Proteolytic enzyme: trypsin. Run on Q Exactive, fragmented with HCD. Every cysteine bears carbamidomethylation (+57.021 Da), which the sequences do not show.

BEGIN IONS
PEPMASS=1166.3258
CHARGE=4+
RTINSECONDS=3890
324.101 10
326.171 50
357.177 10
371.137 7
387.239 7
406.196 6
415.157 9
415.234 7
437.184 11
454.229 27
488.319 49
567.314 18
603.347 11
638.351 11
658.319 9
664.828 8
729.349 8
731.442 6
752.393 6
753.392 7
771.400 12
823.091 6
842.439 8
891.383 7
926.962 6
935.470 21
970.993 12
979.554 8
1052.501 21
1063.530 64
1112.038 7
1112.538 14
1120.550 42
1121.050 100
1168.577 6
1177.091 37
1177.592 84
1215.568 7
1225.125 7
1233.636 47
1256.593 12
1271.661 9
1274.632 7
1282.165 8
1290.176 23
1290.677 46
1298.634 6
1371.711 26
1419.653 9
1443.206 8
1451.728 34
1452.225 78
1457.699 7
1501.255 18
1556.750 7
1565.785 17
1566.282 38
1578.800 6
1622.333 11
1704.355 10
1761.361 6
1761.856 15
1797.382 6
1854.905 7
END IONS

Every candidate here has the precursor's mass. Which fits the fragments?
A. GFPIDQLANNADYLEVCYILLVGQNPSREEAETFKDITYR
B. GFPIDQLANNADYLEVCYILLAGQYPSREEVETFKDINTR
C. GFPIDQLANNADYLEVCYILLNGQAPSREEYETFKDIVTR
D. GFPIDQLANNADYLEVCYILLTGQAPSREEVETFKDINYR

Option C: GFPIDQLANNADYLEVCYILLNGQAPSREEYETFKDIVTR.

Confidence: 99%
Identified fragments:
| m/z | ion |
|---|---|
| 324.10 | CY internal |
| 326.17 | PID internal |
| 357.18 | IDQ internal |
| 387.24 | a4 |
| 406.20 | YLE internal |
| 415.16 | NNAD internal |
| 415.23 | b4 |
| 437.18 | CYI internal |
| 454.23 | PIDQ internal |
| 488.32 | y4 |
| 567.31 | PIDQL internal |
| 603.35 | y5 |
| 638.35 | PIDQLA internal |
| 658.32 | b6 |
| 731.44 | y6 |
| 753.39 | b7-H2O |
| 771.40 | b7 |
| 842.44 | b8 |
| 926.96 | y15-NH3^2 |
| 935.47 | y15^2 |
| 970.99 | y16^2 |
| 979.55 | y8 |
| 1063.53 | y18^2 |
| 1112.04 | y19-NH3^2 |
| 1112.54 | y19-NH3^2+i |
| 1120.55 | y19^2 |
| 1121.05 | y19^2+i |
| 1168.58 | y20-NH3^2 |
| 1177.09 | y20^2 |
| 1177.59 | y20^2+i |
| 1225.13 | y21-NH3^2 |
| 1233.64 | y21^2 |
| 1256.59 | b12 |
| 1271.66 | y10 |
| 1290.18 | y22^2 |
| 1290.68 | y22^2+i |
| 1371.71 | y23^2 |
| 1419.65 | b13 |
| 1443.21 | y24-NH3^2 |
| 1451.73 | y24^2 |
| 1452.23 | y24^2+i |
| 1501.26 | y25^2 |
| 1565.79 | y26^2 |
| 1566.28 | y26^2+i |
| 1622.33 | y27^2 |
| 1761.36 | y29^2 |
| 1761.86 | y29^2+i |